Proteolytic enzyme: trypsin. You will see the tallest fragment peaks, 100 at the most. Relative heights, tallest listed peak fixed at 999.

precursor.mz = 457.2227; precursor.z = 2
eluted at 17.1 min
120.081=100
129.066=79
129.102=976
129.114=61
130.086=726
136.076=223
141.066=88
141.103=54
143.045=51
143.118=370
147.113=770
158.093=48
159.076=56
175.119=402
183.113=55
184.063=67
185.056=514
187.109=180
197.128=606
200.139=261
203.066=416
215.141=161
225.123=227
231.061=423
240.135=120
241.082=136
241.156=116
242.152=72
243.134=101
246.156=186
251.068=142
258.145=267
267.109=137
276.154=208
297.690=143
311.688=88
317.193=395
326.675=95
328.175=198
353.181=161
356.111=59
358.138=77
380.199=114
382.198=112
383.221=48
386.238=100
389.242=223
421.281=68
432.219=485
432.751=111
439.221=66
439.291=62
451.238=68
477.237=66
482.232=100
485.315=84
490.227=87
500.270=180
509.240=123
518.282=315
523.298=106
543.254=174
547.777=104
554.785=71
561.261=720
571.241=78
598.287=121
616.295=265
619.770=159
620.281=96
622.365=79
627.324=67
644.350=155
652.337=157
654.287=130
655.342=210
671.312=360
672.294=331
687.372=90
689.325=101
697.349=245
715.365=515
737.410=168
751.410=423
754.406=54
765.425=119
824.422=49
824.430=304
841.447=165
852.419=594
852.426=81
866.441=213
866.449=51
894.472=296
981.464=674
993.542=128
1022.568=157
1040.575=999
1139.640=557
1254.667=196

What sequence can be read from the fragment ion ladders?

The precursor m/z of 457.2227 at charge 2+ translates to a neutral mass of 912.431 Da.

y ladder from the C-terminus, baseline water + proton = 19.018:
y1 175.119: +156.101 = R
y2 246.156: +71.037 = A
y3 317.193: +71.037 = A
y4 432.219: +115.026 = D
y5 561.261: +129.042 = E
y6 689.325: +128.064 = Q
The gap from the last y ion to the whole peptide (MH+) is 224.11, which corresponds to a stretch of undetermined residues

b series, reading in from the N-terminus, initial value a proton (1.007):
b(n) 225.123: +224.116 = a stretch of undetermined residues
b(n) 353.181: +128.058 = Q

These steps get as far as [gap 224.116]QEDAAR, leaving the gaps open.

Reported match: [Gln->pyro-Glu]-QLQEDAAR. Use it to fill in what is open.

[Gln->pyro-Glu]-QL accounts for the 224.116 gap (calc. 224.116).
Total: 912.430 Da calculated, 912.431 Da from the precursor.

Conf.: 0.99
Peak identities: 129.114 immonium R; 158.093 y1-NH3; 175.119 y1; 197.128 a2; 225.123 b2; 246.156 y2; 317.193 y3; 353.181 b3; 432.219 y4; 543.254 y5-H2O; 561.261 y5; 671.312 y6-H2O; 672.294 y6-NH3; 689.325 y6